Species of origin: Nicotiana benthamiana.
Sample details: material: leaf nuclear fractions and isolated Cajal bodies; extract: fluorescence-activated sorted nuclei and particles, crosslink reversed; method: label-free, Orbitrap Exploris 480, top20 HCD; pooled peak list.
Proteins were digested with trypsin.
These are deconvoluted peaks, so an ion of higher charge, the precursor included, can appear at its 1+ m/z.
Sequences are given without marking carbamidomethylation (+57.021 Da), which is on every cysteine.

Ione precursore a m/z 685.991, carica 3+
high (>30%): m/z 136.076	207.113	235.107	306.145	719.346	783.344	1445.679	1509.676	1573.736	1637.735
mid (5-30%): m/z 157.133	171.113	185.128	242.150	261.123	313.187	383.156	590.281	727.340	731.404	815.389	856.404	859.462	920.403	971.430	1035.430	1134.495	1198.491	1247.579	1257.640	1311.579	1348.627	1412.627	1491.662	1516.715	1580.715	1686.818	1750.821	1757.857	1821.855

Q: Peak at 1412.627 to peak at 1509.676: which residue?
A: The residue matching the gap of 97.049 is proline (P), residue mass 97.053.

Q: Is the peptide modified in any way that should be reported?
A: Reportable modification: yes; oxidation on M16.

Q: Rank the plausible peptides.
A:
- YAALGAPTLYDHPGSM(ox)YGR, secure

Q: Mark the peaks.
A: 136.076 = immonium Y | 157.133 = internal AL-CO | 171.113 = internal LG | 185.128 = internal AL | 207.113 = a(2) | 235.107 = b(2) | 242.150 = internal ALG | 306.145 = b(3) | 313.187 = internal AALG | 590.281 = internal PTLYD | 719.346 = y(7)-CH4SO | 727.340 = internal PTLYDH | 783.344 = y(7) | 856.404 = y(8)-CH4SO | 920.403 = y(8) | 971.430 = y(9)-CH4SO | 1035.430 = y(9) | 1134.495 = y(10)-CH4SO | 1198.491 = y(10) | 1247.579 = y(11)-CH4SO | 1311.579 = y(11) | 1348.627 = y(12)-CH4SO | 1412.627 = y(12) | 1445.679 = y(13)-CH4SO | 1491.662 = y(13)-H2O | 1509.676 = y(13) | 1516.715 = y(14)-CH4SO | 1573.736 = y(15)-CH4SO | 1580.715 = y(14) | 1637.735 = y(15) | 1686.818 = y(16)-CH4SO | 1750.821 = y(16) | 1757.857 = y(17)-CH4SO | 1821.855 = y(17)

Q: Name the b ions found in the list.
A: b2 and b3.